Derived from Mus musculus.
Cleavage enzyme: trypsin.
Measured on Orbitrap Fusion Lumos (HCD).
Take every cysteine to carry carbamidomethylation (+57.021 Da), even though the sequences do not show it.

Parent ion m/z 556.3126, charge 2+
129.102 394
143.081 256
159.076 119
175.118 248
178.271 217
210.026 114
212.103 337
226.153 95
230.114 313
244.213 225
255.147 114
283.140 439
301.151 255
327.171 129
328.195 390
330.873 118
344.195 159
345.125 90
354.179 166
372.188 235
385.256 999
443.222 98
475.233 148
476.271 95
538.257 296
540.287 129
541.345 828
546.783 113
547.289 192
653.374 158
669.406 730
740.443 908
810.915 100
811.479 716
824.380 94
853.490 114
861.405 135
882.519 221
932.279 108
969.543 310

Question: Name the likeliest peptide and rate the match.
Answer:
1) AASAAAQGVPLR (0.99)

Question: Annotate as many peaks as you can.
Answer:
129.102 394 ?
143.081 256 b2
159.076 119 AS internal
175.118 248 y1
178.271 217 ?
210.026 114 ?
212.103 337 b3-H2O
226.153 95 ?
230.114 313 b3
244.213 225 ?
255.147 114 ?
283.140 439 b4-H2O
301.151 255 b4
327.171 129 ?
328.195 390 ?
330.873 118 ?
344.195 159 a5
345.125 90 ?
354.179 166 b5-H2O
372.188 235 b5
385.256 999 y3
443.222 98 b6
475.233 148 ?
476.271 95 y10-H2O^2
538.257 296 ?
540.287 129 ?
541.345 828 y5
546.783 113 ?
547.289 192 ?
653.374 158 ?
669.406 730 y6
740.443 908 y7
810.915 100 ?
811.479 716 y8
824.380 94 ?
853.490 114 ?
861.405 135 ?
882.519 221 y9
932.279 108 ?
969.543 310 y10